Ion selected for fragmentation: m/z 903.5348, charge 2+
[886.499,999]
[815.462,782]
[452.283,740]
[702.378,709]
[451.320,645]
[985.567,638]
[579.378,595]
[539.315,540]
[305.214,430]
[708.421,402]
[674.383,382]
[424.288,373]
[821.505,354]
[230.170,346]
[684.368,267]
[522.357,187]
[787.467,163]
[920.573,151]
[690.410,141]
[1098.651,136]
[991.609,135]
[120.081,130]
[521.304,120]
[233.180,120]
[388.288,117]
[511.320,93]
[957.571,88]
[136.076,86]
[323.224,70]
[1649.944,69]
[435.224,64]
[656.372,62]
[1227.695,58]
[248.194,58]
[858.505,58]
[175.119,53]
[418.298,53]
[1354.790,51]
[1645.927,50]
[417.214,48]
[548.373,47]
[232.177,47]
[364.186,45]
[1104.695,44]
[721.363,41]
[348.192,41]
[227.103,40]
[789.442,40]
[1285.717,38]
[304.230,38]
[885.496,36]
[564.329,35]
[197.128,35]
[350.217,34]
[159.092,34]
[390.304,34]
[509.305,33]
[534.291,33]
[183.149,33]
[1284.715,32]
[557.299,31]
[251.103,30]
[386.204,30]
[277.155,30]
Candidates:
#1 (+304.21)-FSYLAVIEGAK(+304.21) (very high, 99%)
Mods: a TMTpro tag on the N-terminus and a TMTpro tag on K11
Chemical formula: C73[13C]14H138N14[15N]4O22
From protein: Tyrosine-protein phosphatase non-receptor type 1 (Ptpn1, P20417)
Residues: 269-279
Taxon: Rattus norvegicus
Peak annotations: 120.081: Imm-F, 136.076: Imm-Y, 251.103: int. SY, 277.155: int. YL, 305.214: cleaved tag, 348.192: int. YLA, 364.186: int. SYL, 424.288: a1, 435.224: int. SYLA, 451.320: y1, 452.283: b1, 511.320: a2, 521.304: b2-H2O, 522.357: y2, 539.315: b2, 579.378: y3, 674.383: a3, 684.368: b3-H2O, 690.410: y4-H2O, 702.378: b3, 708.421: y4, 787.467: a4, 815.462: b4, 821.505: y5, 858.505: a5, 886.499: b5, 920.573: y6, 957.571: a6, 985.567: b6, 991.609: y7, 1098.651: b7, 1104.695: y8, 1227.695: b8, 1284.715: b9, 1285.717: b9 isotope, 1354.790: y10

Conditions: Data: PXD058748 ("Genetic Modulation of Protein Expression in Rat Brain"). The sample derives from Rattus norvegicus. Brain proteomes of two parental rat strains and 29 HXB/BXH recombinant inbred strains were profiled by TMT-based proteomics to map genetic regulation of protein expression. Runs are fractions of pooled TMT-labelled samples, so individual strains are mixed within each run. Conditions of this sample: material: whole brain. Digest: trypsin. Mass spectrometer: Orbitrap Fusion. Fragmentation method: HCD.